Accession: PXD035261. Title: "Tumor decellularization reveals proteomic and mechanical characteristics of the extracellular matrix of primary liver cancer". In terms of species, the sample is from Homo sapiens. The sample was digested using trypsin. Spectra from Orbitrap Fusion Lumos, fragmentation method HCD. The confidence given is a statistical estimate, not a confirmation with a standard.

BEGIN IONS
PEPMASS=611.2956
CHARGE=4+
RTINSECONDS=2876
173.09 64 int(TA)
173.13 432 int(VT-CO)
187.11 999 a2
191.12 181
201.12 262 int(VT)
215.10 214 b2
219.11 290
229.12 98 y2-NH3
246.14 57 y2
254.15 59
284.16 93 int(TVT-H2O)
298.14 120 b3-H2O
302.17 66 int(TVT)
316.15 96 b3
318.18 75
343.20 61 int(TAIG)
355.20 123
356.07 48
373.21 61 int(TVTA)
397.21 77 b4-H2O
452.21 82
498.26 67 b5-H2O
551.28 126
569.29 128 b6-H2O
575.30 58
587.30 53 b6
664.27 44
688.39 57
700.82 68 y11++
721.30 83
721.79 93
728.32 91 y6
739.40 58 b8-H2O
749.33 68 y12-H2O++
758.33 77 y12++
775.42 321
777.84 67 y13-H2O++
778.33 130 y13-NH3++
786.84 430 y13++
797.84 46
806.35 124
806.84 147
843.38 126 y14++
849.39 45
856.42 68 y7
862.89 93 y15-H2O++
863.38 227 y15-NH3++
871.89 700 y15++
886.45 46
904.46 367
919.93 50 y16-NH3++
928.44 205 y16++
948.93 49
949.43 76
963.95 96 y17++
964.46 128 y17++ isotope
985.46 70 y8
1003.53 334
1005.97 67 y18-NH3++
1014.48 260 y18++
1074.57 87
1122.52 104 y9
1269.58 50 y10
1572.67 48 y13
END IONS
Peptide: DVTVTAIGIGDMFHEKHESENL 0.99
Mods: none | Molecular formula: C105H164N28O37S | Monoisotopic mass: 2441.1533 Da | Error: +0.0 ppm | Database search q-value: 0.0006 | Protein match: Collagen alpha-2(VI) chain (COL6A2, P12110) | Taxon: Homo sapiens | Precursor neutral mass: 2441.153 Da | Peptide ends: one end was not made by the enzyme | Order not shown by the fragments: D1-V2, H17-E20, N21-L22